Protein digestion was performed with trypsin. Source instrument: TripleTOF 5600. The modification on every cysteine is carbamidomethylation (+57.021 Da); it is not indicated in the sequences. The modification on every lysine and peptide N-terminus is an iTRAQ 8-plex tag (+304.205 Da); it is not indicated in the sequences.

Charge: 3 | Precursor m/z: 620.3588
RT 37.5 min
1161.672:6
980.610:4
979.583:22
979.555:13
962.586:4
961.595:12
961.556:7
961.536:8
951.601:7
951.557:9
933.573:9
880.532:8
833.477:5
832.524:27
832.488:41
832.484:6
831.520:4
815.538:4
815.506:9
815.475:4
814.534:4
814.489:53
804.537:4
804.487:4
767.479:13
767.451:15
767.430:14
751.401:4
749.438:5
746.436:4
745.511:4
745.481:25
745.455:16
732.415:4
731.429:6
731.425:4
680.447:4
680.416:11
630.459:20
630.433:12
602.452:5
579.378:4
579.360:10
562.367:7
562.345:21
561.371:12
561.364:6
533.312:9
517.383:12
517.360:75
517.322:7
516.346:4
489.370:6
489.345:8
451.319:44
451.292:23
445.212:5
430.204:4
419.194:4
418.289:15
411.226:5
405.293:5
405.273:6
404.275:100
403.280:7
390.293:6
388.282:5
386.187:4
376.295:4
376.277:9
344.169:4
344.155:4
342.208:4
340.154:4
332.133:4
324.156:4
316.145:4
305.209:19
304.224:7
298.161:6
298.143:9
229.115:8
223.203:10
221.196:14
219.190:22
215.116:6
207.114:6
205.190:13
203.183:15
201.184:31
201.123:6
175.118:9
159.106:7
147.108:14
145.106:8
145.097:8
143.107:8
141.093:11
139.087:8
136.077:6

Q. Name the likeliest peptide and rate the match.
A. VLLDSFISTQK, probability 99%

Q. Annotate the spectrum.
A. 298.143 is int. LDS-H2O, 305.209 is whole tag, 316.145 is int. LDS, 342.208 is int. LLD, 376.295 is a1+, 404.275 is b1+, 405.273 is b1+ isotope, 451.319 is y1+, 489.370 is a2+, 517.360 is b2+, 561.364 is y2-H2O+, 562.345 is y2-NH3+, 579.378 is y2+, 602.452 is a3+, 630.459 is b3+, 680.416 is y3+, 745.481 is b4+, 749.438 is y4-H2O+, 767.451 is y4+, 814.489 is b5-H2O+, 815.506 is b5-H2O+ isotope, 832.524 is b5+, 880.532 is y5+, 961.556 is b6-H2O+, 979.583 is b6+, 1161.672 is b8-H2O+

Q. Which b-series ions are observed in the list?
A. b1, b2, b3, b4, b5 and b6.